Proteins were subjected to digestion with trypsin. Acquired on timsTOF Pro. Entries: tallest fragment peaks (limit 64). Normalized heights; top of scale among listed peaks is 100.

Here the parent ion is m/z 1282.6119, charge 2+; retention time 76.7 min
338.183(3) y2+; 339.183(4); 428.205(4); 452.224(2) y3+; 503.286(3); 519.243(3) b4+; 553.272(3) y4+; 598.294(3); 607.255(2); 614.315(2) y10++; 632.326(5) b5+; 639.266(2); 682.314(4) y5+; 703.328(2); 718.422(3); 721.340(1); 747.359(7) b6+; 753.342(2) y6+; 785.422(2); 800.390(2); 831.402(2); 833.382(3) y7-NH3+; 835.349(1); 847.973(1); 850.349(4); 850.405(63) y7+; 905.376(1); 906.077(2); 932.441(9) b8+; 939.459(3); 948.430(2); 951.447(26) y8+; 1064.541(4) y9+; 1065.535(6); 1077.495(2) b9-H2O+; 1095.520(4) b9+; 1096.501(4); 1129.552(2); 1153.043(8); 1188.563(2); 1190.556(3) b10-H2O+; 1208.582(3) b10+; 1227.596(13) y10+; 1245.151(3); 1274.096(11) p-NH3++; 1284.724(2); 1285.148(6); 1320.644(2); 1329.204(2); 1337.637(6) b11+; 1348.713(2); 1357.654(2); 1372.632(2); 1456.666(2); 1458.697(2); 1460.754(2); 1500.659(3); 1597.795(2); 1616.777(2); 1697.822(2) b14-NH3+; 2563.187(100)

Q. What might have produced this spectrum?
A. FIEEIDGQYLEYLTPAETNYR
Conf.: very high

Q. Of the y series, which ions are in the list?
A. y2, y3, y4, y5, y6, y7, y8, y9 and y10.

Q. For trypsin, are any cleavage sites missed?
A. The peptide contains none.